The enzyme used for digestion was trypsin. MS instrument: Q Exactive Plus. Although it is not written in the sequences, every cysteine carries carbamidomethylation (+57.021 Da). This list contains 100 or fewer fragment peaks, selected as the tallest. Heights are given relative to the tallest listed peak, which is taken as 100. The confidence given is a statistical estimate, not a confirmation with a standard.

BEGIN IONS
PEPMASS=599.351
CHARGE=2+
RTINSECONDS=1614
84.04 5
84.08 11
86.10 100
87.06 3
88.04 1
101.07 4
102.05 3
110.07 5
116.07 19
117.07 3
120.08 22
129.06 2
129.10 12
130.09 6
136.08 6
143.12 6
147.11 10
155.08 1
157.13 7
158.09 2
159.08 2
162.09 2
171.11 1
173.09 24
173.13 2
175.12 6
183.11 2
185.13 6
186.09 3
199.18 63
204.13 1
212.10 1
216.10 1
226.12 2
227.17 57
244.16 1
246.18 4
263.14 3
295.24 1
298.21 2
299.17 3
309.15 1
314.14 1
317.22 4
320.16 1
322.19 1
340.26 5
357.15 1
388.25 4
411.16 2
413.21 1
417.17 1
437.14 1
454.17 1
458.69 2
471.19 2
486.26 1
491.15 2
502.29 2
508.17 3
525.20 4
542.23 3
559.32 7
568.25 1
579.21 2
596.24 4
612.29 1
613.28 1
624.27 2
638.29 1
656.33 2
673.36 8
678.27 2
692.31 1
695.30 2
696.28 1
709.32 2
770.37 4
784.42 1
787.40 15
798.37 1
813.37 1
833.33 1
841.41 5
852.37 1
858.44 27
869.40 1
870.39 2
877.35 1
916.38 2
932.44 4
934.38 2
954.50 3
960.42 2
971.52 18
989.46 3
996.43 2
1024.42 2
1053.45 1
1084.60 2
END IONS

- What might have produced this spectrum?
  ILIANNGNAAVK
Match confidence: almost certain, 99%

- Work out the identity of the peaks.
  86.10 immonium L/I
199.18 a2
227.17 b2
858.44 y9
971.52 y10
787.40 y8
129.10 y1-H2O
84.08 immonium K-NH3
147.11 y1
673.36 y7
157.13 internal-IA-CO
559.32 y6
185.13 internal-IA
143.12 internal-AV-CO
130.09 y1-NH3
340.26 b3
841.41 y9-NH3
388.25 y4
246.18 y2
317.22 y3
770.37 y8-NH3
87.06 immonium N
954.50 y10-NH3
186.09 internal-AN
299.17 internal-IAN
1084.60 y11
298.21 internal-LIA
158.09 internal-AN-CO
502.29 y5
656.33 y7-NH3
314.14 internal-GNAA
171.11 internal-AV
357.15 internal-ANNG
413.21 internal-IANN
486.26 y10²⁺

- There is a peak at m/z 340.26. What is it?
  m/z 340.26: b3, the first 3 residues (ILI), charge 1+.